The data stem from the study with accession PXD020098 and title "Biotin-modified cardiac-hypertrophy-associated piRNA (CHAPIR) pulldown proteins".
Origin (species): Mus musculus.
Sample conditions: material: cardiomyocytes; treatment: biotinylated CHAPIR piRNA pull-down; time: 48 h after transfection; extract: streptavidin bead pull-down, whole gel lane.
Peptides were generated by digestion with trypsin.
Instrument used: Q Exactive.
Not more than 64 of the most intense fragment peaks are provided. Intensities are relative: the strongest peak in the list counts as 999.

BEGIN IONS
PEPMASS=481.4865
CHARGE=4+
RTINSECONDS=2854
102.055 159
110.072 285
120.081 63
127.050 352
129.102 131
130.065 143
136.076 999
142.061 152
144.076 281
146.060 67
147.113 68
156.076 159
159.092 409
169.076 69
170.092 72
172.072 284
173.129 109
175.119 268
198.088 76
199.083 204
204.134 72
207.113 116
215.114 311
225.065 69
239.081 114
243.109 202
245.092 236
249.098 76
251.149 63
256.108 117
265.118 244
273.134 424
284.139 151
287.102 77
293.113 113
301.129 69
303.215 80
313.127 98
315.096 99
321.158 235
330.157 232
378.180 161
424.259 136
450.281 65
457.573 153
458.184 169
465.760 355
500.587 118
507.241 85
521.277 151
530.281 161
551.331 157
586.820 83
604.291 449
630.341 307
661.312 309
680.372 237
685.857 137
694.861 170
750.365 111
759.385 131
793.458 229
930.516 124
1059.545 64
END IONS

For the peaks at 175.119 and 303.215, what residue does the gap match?
The difference is 128.096, which corresponds to lysine (K), residue mass 128.095.

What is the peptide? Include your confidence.
[+57.0215]-NAYEESLEHLETFKR, 85%

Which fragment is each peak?
Imm-E = 102.055, Imm-H = 110.072, Imm-F = 120.081, Imm-Y = 136.076, a1 = 144.076, b1 = 172.072, y1 = 175.119, a2 = 215.114, b2 = 243.109, internal HL = 251.149, internal YE-CO = 265.118, internal YE = 293.113, y2 = 303.215, a3 = 378.180, y3 = 450.281, y7++ = 465.760, y8-H2O++ = 521.277, y8++ = 530.281, y4 = 551.331, y9++ = 586.820, y10++ = 630.341, y5 = 680.372, y11-H2O++ = 685.857, y11++ = 694.861, y12++ = 759.385, y6 = 793.458, y7 = 930.516

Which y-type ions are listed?
y1, y2, y3, y4, y5, y6, y7, y8, y9, y10, y11 and y12.